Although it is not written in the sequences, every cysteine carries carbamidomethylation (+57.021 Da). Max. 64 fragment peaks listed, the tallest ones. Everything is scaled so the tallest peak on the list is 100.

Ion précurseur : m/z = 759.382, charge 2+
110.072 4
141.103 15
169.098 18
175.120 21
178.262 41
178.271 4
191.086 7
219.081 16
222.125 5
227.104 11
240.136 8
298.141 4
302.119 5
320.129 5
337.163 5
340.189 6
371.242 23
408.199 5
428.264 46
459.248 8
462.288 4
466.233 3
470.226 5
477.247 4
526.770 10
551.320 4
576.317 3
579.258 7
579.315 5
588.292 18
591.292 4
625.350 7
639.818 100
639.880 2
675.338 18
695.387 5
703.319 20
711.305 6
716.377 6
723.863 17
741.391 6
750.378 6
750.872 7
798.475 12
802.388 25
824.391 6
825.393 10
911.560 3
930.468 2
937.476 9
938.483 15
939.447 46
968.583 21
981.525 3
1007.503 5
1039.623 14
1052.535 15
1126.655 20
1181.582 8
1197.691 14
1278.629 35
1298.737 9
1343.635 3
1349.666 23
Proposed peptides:
  APAPEIHVDEHFR (prob. 60%)
  APAPELHVDEHFR (prob. 35%)
Neutral mass: 1516.749 Da
Peak identities under the best match:
110.072 4 (immonium H)
141.103 15 (a2)
169.098 18 (b2)
175.120 21 (y1)
178.262 41 (unassigned)
178.271 4 (unassigned)
191.086 7 (unassigned)
219.081 16 (unassigned)
222.125 5 (b3-H2O)
227.104 11 (int. PE)
240.136 8 (b3)
298.141 4 (int. APE)
302.119 5 (unassigned)
320.129 5 (unassigned)
337.163 5 (unassigned)
340.189 6 (int. PEI)
371.242 23 (unassigned)
408.199 5 (unassigned)
428.264 46 (unassigned)
459.248 8 (y3)
462.288 4 (unassigned)
466.233 3 (b5)
470.226 5 (y7^2+)
477.247 4 (int. PEIH)
526.770 10 (y8^2+)
551.320 4 (a6)
576.317 3 (int. PEIHV)
579.258 7 (unassigned)
579.315 5 (b6)
588.292 18 (y4)
591.292 4 (y9^2+)
625.350 7 (unassigned)
639.818 100 (y10^2+)
639.880 2 (unassigned)
675.338 18 (y11^2+)
695.387 5 (unassigned)
703.319 20 (y5)
711.305 6 (unassigned)
716.377 6 (b7)
723.863 17 (y12^2+)
741.391 6 (unassigned)
750.378 6 (prec-H2O^2+)
750.872 7 (prec-NH3^2+)
798.475 12 (unassigned)
802.388 25 (y6)
824.391 6 (unassigned)
825.393 10 (unassigned)
911.560 3 (unassigned)
930.468 2 (b9)
937.476 9 (unassigned)
938.483 15 (unassigned)
939.447 46 (y7)
968.583 21 (unassigned)
981.525 3 (unassigned)
1007.503 5 (unassigned)
1039.623 14 (unassigned)
1052.535 15 (y8)
1126.655 20 (unassigned)
1181.582 8 (y9)
1197.691 14 (unassigned)
1278.629 35 (y10)
1298.737 9 (unassigned)
1343.635 3 (b12)
1349.666 23 (y11)

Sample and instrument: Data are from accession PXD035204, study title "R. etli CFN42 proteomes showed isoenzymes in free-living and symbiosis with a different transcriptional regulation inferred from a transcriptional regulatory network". The biological material was derived from Rhizobium etli CFN 42. The sample: strain: CFN42; material: bacteroids from root nodules; setting: symbiosis with Phaseolus vulgaris; time: 18 days post-inoculation. Enzyme: trypsin. Precursors were fragmented using HCD; instrument: LTQ.